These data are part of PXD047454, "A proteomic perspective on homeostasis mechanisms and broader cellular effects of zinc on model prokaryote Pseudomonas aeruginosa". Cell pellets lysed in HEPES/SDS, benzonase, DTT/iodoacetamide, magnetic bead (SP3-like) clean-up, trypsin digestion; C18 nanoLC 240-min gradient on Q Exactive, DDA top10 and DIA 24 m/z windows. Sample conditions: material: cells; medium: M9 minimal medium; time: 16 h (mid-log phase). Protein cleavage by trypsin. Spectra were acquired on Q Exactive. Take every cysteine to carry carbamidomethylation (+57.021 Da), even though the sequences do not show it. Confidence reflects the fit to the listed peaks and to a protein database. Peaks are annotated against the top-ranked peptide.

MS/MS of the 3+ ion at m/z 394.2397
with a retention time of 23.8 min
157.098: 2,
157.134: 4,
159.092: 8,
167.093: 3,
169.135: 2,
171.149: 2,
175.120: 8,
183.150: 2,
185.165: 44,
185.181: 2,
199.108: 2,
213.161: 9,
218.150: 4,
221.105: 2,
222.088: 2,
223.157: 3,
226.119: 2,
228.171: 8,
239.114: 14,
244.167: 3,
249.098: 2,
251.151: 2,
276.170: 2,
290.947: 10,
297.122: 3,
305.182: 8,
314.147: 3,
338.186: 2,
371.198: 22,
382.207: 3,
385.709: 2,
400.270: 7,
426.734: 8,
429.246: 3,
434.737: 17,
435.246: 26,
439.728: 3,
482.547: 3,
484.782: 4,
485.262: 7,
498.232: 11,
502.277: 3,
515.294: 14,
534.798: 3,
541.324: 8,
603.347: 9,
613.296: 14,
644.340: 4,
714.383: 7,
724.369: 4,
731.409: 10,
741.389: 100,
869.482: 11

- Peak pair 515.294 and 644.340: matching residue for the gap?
  The spacing comes out at 129.046. That corresponds to glutamate (E), residue mass 129.043.

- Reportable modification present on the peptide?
  No modification to report.

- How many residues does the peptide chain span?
  The peptide is 10 residues long.

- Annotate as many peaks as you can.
  y2 +PK 244.167; y3 +R 400.270; y4 +D 515.294; y5 +E 644.340; y6 +P 741.389; y6(2+) 371.198; y7 +K 869.482; y7(2+) 435.246; y8(2+) +V 484.782; y9(2+) +L 541.324; b2 +VL 213.161; y6-NH3 724.369; y7-NH3(2+) 426.734; a2 185.165; internal-VK 228.171; internal-PEDR 498.232

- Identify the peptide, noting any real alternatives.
  VLVKPEDRPK - near certain

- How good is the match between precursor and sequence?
  Calc. m/z 394.2398, error -0.2 ppm.

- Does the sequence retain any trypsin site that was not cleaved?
  None.